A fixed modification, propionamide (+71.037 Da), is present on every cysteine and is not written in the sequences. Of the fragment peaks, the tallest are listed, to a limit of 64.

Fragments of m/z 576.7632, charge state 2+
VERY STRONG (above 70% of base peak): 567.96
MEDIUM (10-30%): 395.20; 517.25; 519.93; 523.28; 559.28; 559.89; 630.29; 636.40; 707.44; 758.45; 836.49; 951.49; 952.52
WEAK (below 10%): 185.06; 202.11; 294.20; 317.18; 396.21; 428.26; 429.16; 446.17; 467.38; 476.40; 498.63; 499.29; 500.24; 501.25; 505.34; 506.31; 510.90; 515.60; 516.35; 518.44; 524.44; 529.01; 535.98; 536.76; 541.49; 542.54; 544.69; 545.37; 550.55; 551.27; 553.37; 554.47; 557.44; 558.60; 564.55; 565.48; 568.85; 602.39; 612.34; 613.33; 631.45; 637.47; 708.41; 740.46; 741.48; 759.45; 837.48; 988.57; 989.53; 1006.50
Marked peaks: 294.20 y2 +M[Oxidation]K, 395.20 y3 +T, 523.28 y4 +Q, 636.40 y5 +L, 707.44 y6 +A, 836.49 y7 +E, 951.49 y8 +D, 476.40 y8^2+, 519.93 y9^2+ +S, 202.11 b2 +NS, 317.18 b3 +D, 446.17 b4 +E, 517.25 b5 +A, 630.29 b6 +L, 758.45 b7 +Q, 1006.50 b9 +TM[Oxidation], 505.34 y4-18, 185.06 b2-17, 429.16 b4-17, 499.29 b5-18, 500.24 b5-17, 612.34 b6-18, 613.33 b6-17, 740.46 b7-18, 567.96 prec-18^2+, 396.21 y3 iso1, 501.25 b5-17 iso1, 518.44 b5 iso1, 524.44 y4 iso1, 631.45 b6 iso1, 637.47 y5 iso1, 708.41 y6 iso1, 759.45 b7 iso1, 837.48 y7 iso1, 952.52 y8 iso1
Best candidate: NSDEALQTM[Oxidation]K
Reliability: 99%
Elemental formula: C45H77N13O20S
Bond coverage: 9 of 9
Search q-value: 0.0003
Residues whose order the peaks leave open: none

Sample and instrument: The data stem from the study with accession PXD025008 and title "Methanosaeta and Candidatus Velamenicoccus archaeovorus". Sample details: run type: fraction series; organism: Methanosaeta and Candidatus Velamenicoccus archaeovorus (enrichment culture); material: cells; medium: methanogenic medium with limonene as carbon source; fraction: gel slice 02. Peptides were generated by digestion with trypsin. Spectra were recorded on LTQ Orbitrap Velos using CID fragmentation. Fragment m/z values are accurate only to about 0.5.